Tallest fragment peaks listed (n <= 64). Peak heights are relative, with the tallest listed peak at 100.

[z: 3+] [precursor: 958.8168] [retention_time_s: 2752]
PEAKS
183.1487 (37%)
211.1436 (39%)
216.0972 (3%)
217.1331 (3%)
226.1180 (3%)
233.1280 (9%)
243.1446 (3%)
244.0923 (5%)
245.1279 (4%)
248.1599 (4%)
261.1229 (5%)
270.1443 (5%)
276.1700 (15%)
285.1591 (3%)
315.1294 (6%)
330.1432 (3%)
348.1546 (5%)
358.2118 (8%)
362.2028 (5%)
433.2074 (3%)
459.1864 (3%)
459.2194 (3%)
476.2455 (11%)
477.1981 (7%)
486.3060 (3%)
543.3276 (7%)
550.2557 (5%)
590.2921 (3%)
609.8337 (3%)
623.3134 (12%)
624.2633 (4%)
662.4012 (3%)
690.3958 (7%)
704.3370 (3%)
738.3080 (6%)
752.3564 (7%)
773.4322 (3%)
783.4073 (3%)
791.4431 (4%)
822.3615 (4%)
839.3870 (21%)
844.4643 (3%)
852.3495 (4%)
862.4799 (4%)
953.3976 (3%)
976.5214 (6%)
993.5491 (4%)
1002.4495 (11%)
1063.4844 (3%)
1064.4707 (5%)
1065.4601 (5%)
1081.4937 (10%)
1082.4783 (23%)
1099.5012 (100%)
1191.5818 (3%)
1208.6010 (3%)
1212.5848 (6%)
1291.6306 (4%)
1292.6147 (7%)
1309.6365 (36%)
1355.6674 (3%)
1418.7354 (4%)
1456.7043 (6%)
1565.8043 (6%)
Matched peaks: 248.1599 y2 +TK, 362.2028 y3 +N, 476.2455 y4 +N, 623.3134 y5 +F, 752.3564 y6 +E, 839.3870 y7 +S, 1002.4495 y8 +Y, 1099.5012 y9 +P, 550.2557 y9^2, 1212.5848 y10 +I, 1309.6365 y11 +P, 1456.7043 y12 +F, 211.1436 b2 +[+26.0157]-LA, 358.2118 b3 +F, 486.3060 b4 +K, 543.3276 b5 +G, 690.3958 b6 +F, 791.4431 b7 +T, 862.4799 b8 +A, 976.5214 b9 +N, 609.8337 b11^2 +KN, 1418.7354 b13 +EA, 1565.8043 b14 +F, 783.4073 b14^2, 459.2194 y4-17, 822.3615 y7-17, 1081.4937 y9-18, 1082.4783 y9-17, 1291.6306 y11-18, 1292.6147 y11-17, 773.4322 b7-18, 844.4643 b8-18, 1191.5818 b21-17^2, 1355.6674 b24-18^2, 183.1487 a2, 662.4012 a6, 216.0972 internal NT, 217.1331 internal FP-28, 233.1280 internal PY-28, 243.1446 internal NK, 244.0923 internal NE, 245.1279 internal FP, 261.1229 internal PY, 276.1700 internal FK, 315.1294 internal NEA, 330.1432 internal EAF-18, 348.1546 internal EAF, 477.1981 internal PYSE, 624.2633 internal PYSEF, 738.3080 internal PYSEFN
Candidate sequences:
1. [+26.0157]-LAFKGFTANKNEAFPIPYSEFNNTK (confidence 90%)
PTMs: an acetaldehyde adduct on the N-terminus | Calculated mass: 2873.4388 Da | Explained intensity: 91% | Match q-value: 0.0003 | Protein: RagB/SusD domain protein (Fjoh_1561, A5FJL9) | Species: Flavobacterium johnsoniae | Neutral mass: 2873.429 Da

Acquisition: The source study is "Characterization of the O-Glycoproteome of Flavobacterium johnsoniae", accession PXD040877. Sample origin: Flavobacterium johnsoniae UW101. Conditions of this sample: strain: UW101; extract: SDS-PAGE gel bands, trypsin digest. Digestion protease: trypsin. MS instrument: Orbitrap Fusion Lumos.